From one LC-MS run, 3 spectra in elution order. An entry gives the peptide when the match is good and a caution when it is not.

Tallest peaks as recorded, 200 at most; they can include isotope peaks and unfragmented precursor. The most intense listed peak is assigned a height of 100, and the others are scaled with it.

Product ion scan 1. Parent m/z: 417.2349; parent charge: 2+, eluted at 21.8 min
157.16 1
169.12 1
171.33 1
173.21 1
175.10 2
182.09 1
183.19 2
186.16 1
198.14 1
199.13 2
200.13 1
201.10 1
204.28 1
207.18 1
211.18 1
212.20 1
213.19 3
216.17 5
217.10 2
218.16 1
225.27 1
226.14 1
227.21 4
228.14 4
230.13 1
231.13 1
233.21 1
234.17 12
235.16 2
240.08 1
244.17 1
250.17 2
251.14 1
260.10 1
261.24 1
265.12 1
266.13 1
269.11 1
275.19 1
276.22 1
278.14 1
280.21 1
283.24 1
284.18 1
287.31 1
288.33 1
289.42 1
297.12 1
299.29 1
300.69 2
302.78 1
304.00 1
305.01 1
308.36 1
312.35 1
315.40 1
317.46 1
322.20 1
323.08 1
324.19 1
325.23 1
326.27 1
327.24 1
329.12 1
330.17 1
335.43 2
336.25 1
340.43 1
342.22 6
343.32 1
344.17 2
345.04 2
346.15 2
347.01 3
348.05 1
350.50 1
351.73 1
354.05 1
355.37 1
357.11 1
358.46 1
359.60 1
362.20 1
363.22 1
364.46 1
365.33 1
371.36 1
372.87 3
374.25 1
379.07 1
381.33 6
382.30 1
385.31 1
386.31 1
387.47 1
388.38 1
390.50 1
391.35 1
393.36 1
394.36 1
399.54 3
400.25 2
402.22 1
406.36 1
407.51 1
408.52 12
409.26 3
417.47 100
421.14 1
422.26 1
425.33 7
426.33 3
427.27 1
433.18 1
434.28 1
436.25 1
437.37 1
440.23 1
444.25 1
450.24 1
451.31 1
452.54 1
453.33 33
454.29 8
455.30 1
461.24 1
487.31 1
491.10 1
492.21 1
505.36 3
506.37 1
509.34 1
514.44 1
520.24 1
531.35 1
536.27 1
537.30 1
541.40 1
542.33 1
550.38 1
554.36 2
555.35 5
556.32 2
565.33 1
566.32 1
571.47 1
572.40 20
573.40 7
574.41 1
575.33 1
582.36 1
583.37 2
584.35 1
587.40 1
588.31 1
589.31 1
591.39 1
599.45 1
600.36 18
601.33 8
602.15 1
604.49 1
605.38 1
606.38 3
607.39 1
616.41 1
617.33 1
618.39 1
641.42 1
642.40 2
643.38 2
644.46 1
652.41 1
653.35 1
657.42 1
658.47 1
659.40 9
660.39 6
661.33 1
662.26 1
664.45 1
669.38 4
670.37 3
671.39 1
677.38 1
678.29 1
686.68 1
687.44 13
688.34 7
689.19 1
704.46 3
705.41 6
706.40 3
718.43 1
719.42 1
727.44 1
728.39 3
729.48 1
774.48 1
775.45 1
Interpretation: RAPQFSK
ID confidence: 75%
Alternatives: another sequence or form (25%)
Interpreted peaks: b_2-NH3 = 211.18; y_2-H2O = 216.17; b_4++ = 227.21; y_2 = 234.17; b_3 = 325.23; y_3-H2O = 363.22; y_3 = 381.33; y_3 iso1 = 382.30; prec-H2O++ = 408.52; a_4 = 425.33; b_4-NH3 = 436.25; b_4 = 453.33; b_4 iso1 = 454.29; b_5-NH3 = 583.37; b_5-NH3 iso1 = 584.35; b_5 = 600.36; b_5 iso1 = 601.33; y_5 = 606.38; y_5 iso1 = 607.39; y_6-H2O or a_6 = 659.40; b_6-H2O = 669.38; y_6 = 677.38; y_6 iso1 = 678.29; b_6 = 687.44; b_6 iso1 = 688.34

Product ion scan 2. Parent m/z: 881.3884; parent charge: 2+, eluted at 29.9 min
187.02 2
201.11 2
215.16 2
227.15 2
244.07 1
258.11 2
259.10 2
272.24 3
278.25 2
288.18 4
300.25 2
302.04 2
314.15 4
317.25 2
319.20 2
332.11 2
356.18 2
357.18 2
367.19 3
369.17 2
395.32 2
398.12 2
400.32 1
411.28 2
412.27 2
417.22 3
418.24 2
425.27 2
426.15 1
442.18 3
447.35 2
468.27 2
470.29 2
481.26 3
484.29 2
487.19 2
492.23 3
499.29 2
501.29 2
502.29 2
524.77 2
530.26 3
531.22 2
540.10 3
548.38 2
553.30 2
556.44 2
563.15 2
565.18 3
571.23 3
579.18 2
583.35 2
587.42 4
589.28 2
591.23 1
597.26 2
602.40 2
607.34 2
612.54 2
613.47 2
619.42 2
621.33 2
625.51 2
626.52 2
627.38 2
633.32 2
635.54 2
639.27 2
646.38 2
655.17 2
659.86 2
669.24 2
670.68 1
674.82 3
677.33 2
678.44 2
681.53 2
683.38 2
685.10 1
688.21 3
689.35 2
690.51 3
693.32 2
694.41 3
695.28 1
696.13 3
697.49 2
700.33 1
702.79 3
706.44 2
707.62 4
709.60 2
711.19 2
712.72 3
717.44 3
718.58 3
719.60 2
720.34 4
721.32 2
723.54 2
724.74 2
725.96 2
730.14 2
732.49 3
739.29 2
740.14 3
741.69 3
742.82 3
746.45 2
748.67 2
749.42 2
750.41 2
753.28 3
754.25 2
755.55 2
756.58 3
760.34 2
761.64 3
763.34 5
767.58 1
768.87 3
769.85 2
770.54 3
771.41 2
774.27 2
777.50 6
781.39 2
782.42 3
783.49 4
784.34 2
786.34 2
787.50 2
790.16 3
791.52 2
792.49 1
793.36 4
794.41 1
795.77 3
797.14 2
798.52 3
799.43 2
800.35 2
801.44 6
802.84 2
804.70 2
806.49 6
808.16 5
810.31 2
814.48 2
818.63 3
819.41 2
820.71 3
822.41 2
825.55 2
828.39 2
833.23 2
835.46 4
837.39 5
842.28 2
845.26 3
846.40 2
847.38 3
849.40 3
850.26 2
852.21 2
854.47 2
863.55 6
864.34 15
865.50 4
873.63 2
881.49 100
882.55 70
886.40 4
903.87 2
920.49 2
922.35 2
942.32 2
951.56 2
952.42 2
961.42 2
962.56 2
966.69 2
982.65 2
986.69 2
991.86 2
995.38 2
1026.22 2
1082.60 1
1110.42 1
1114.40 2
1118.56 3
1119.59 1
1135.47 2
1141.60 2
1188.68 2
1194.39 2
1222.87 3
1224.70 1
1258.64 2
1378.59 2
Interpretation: unassigned

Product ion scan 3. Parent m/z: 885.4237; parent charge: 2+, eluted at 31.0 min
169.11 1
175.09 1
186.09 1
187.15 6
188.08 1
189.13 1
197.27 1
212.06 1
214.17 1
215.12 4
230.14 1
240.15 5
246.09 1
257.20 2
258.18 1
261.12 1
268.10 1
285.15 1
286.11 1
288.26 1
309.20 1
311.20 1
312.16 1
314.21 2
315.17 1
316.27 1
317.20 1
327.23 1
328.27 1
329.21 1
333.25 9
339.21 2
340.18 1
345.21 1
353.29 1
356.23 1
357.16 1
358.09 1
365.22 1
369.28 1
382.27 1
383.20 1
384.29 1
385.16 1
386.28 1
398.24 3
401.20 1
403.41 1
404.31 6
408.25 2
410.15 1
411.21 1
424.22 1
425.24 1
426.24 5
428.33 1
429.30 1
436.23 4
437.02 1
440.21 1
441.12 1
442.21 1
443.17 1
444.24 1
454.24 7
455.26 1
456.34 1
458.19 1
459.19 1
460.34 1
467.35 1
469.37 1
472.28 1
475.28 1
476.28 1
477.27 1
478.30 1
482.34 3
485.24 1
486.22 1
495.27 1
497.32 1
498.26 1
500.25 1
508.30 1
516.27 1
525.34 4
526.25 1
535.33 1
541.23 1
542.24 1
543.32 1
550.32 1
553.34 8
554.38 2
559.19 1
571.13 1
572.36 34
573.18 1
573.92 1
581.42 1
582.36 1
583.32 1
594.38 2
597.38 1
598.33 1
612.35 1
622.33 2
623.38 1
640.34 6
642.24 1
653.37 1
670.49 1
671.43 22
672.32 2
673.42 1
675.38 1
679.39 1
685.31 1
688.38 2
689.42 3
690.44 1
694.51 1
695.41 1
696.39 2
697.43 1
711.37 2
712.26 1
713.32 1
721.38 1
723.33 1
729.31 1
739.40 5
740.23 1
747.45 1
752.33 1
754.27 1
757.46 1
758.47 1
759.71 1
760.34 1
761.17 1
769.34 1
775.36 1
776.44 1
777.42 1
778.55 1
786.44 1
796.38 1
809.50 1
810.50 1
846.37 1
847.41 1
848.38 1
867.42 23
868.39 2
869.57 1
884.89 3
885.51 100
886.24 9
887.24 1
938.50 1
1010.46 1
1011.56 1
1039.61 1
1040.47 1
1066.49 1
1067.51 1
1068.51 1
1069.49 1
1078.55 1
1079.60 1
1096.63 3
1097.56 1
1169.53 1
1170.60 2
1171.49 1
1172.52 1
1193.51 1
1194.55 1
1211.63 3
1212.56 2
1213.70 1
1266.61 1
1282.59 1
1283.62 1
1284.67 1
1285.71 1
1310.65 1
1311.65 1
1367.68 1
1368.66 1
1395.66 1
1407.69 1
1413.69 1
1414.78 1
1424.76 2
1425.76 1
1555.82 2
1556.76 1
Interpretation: TIMGGVDGTEINSAYNK
ID confidence: 90%
Monoisotopic mass: 1768.8302 Da | Precursor mass error: +1.5 ppm | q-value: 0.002 | Stretches of unproven order: T1-I2, Y15-K17
Interpreted peaks: a_2 = 187.15; b_2 = 215.12; b_3-H2O = 328.27; y_3 = 424.22; y_3 iso1 = 425.24; b_5-H2O = 442.21; y_4 = 495.27; b_6-H2O = 541.23; y_5 = 582.36; y_6 = 696.39; y_6 iso1 = 697.43; y_7 = 809.50; y_7 iso1 = 810.50; y_8 = 938.50; y_9 = 1039.61; y_9 iso1 = 1040.47; y_10 = 1096.63; y_10 iso1 = 1097.56; b_12-H2O = 1170.60; b_12-H2O iso1 = 1171.49; y_11 = 1211.63; y_11 iso1 = 1212.56; y_12 = 1310.65; y_12 iso1 = 1311.65; y_13 = 1367.68; y_13 iso1 = 1368.66; y_14 = 1424.76; y_14 iso1 = 1425.76; y_15 = 1555.82; y_15 iso1 = 1556.76

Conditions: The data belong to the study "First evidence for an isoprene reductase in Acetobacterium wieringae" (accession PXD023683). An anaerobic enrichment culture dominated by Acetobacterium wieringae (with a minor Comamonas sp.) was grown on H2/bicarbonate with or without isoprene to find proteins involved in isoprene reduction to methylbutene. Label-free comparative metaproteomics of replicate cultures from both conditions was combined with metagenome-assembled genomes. The enzyme used for digestion was trypsin. Instrument: Orbitrap Fusion Lumos; fragmentation: HCD. MS2 resolution: low (0.5 m/z tolerance).